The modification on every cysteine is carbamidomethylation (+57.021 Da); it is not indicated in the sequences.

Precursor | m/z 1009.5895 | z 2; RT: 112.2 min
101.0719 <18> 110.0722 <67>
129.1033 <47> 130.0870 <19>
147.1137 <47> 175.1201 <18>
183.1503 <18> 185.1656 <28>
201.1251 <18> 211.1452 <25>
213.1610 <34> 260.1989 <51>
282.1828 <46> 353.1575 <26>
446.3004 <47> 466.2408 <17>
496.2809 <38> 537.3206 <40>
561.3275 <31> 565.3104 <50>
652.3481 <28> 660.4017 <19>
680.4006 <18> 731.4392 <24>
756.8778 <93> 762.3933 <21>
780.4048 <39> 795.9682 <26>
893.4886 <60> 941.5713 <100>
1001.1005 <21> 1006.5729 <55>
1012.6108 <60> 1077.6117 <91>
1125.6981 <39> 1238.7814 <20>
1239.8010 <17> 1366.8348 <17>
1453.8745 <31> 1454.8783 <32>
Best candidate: IVSQHSQLLAPLAVDSVLK
Conf.: very high, 99%
Modifications: none
Matched intensity: 88%
Backbone bonds with an ion: 14 of 18
Measured neutral mass: 2017.164 Da
Marked peaks: 101.0719 (imm. Q) | 110.0722 (imm. H) | 129.1033 (y1-H2O) | 130.0870 (y1-NH3) | 147.1137 (y1) | 183.1503 (internal PL-CO) | 185.1656 (a2) | 211.1452 (internal PL) | 213.1610 (b2) | 260.1989 (y2) | 282.1828 (b3-H2O) | 353.1575 (internal SQH) | 446.3004 (y4) | 466.2408 (internal HSQL) | 496.2809 (internal PLAVD) | 537.3206 (a5) | 561.3275 (y5) | 565.3104 (b5) | 652.3481 (b6) | 660.4017 (y6) | 731.4392 (y7) | 762.3933 (b7-H2O) | 780.4048 (b7) | 795.9682 (y15++) | 893.4886 (b8) | 941.5713 (y9) | 1006.5729 (b9) | 1012.6108 (y10) | 1077.6117 (b10) | 1125.6981 (y11) | 1238.7814 (y12) | 1366.8348 (y13) | 1453.8745 (y14) | 1454.8783 (y14 isotope)

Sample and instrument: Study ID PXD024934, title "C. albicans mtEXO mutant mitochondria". Biological source: Candida albicans. Conditions of this sample: material: isolated mitochondria; extract: FASP trypsin digest. Proteins were subjected to digestion with trypsin. Spectra were acquired by HCD fragmentation; the instrument was LTQ Orbitrap Elite.